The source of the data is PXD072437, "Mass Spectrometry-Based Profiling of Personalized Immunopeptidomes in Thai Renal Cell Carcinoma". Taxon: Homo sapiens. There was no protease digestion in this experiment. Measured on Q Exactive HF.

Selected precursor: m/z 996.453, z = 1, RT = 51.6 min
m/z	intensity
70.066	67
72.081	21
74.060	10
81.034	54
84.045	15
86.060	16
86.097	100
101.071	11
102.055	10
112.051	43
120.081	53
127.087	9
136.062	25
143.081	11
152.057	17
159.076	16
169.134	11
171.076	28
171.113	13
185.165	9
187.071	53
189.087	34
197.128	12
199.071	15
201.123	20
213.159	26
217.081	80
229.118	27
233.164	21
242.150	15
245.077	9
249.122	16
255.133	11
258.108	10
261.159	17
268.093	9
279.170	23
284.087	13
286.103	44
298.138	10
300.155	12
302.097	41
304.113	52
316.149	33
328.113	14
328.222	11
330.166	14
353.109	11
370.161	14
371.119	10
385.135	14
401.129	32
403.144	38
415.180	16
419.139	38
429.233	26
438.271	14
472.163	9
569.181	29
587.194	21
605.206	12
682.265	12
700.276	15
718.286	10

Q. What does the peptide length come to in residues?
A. Its length is 9 residues.

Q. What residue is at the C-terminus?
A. L/I = leucine or isoleucine.

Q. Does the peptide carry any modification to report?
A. No, there is none to report.

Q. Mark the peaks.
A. 279.170 y2 +FL, 187.071 b2 +GE, 302.097 b3 +D, 403.144 b4 +T, 605.206 b6 +SD, 718.286 b7 +L, 261.159 y2-H2O, 385.135 b4-H2O, 472.163 b5-H2O, 587.194 b6-H2O, 700.276 b7-H2O, 159.076 a2, 286.103 int DTS-H2O, 298.138 int SDL-H2O, 304.113 int DTS, 316.149 int SDL, 419.139 int DTSD, 74.060 imm. T, 84.045 imm. E-H2O, 86.097 imm. L/I, 102.055 imm. E, 120.081 imm. F

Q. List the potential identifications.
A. GEDTSDLFL (99%)

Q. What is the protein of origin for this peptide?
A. Exportin-1 (XPO1, O14980), residues 1027 to 1035.

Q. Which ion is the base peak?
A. The ion imm. L/I gives the peak at m/z 86.097; it corresponds to the immonium ion of leucine or isoleucine.